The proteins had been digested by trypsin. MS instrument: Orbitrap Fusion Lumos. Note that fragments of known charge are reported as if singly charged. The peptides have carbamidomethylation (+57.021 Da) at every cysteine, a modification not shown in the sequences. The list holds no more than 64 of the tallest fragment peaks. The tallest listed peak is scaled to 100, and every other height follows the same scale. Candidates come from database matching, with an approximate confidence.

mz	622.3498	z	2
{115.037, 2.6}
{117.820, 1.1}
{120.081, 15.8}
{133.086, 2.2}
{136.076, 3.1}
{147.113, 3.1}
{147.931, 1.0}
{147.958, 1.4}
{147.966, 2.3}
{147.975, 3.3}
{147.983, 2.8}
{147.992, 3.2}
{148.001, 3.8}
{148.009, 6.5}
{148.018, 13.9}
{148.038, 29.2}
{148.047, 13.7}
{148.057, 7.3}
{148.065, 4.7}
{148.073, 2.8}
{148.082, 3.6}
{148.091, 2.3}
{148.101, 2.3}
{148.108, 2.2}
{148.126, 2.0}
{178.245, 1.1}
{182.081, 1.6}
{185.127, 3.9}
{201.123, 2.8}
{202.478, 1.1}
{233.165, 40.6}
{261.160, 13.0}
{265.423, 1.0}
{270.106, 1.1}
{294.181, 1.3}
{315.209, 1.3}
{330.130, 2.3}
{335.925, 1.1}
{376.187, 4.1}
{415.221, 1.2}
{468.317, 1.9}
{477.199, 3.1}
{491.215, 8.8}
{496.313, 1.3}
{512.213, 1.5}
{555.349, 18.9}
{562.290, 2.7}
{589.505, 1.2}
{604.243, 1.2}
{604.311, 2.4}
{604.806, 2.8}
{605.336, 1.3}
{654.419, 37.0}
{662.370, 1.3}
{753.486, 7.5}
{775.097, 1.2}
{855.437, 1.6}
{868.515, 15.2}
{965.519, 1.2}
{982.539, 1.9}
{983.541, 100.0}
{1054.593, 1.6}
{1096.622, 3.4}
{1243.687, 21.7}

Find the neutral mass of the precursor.
(m/z − 1.00728) × 2 = 1242.685 Da.

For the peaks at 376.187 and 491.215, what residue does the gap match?
Difference 115.028, in line with aspartate (D) (residue mass 115.027).

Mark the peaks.
120.08: imm(F)
185.13: y1
233.17: a2
261.16: b2
330.13: internal DDV
376.19: b3
468.32: y4
491.22: b4
555.35: y5
654.42: y6
753.49: y7
868.52: y8
983.54: y9
1096.62: y10
1243.69: precursor

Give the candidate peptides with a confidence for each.
FIDDVVSAVLR[Label:13C(6)15N(4)]
Confidence: firm
Alternative assignments: none

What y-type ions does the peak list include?
y1, y4, y5, y6, y7, y8, y9 and y10.

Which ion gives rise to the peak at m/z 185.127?
What appears at m/z 185.127 is y1, namely the last residue (R), charge 1+.